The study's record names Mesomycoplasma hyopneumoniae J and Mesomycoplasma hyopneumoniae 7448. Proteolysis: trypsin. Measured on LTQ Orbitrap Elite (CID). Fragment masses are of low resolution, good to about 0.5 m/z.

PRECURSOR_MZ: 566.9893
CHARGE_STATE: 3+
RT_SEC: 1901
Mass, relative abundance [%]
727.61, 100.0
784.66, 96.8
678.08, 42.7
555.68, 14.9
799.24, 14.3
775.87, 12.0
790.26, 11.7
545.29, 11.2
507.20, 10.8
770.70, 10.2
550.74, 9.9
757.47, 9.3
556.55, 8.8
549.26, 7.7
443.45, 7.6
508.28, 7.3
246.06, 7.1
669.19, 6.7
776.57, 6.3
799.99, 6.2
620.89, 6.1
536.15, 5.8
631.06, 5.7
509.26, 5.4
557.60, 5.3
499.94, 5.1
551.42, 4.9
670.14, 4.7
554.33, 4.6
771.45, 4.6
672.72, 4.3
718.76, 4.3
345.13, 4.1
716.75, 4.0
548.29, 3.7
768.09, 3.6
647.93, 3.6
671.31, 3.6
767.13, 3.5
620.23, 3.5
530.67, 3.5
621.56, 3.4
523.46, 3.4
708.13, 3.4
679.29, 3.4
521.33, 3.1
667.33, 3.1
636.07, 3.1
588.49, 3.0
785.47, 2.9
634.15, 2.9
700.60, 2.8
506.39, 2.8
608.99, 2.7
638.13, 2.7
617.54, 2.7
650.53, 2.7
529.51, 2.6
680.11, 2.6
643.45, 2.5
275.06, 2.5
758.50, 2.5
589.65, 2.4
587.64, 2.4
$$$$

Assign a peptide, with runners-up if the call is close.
{"MNVNEIIKGPILTEK": 0.99}

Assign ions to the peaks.
246.06 b2, 345.13 b3, 678.08 y12^2, 727.61 y13^2, 757.47 y7, 758.50 y7 iso1, 775.87 y14-18^2 or y14-17^2, 784.66 y14^2

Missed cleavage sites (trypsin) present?
Number missed: 1, directly after K8.

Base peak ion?
m/z 727.61 is y13^2: the last 13 residues (VNEIIKGPILTEK), charge 2+.

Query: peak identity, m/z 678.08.
Ion: y12^2. m/z: 678.08. Corresponds to the last 12 residues (NEIIKGPILTEK), charge 2+.